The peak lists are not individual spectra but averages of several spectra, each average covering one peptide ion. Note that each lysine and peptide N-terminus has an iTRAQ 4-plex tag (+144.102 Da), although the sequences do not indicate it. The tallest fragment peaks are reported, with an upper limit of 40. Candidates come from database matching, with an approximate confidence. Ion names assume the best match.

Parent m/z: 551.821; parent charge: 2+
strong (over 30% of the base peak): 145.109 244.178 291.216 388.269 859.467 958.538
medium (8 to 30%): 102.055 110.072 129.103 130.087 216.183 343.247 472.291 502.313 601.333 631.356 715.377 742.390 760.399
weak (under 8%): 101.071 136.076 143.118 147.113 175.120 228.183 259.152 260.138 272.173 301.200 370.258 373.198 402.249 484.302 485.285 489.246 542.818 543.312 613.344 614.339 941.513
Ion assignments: y1 +K at 291.216, y2 +P at 388.269, y3 +N at 502.313, y4 +E at 631.356, y5 +E at 760.399, y6 +V at 859.467, b1 +V at 244.178, b2 +V at 343.247, b3 +E at 472.291, b4 +E at 601.333, b5 +N at 715.377, y2-H2O at 370.258, y3-H2O at 484.302, y3-NH3 at 485.285, y4-H2O at 613.344, y5-H2O at 742.390, a1 at 216.183, parent-H2O^2+ at 542.818, parent-NH3^2+ at 543.312, immonium E at 102.055, cleaved tag at 145.109, y4-H2O isotope at 614.339
Proposed peptides:
  VVEENPK	0.99
Theoretical neutral mass: 1101.6274 Da; Share of listed intensity explained: 74%; Backbone bonds with an ion: 6 of 6; Order not fixed by the main ion series: none

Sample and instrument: This one is from Plasmodium falciparum. The spectra were recorded with HCD fragmentation.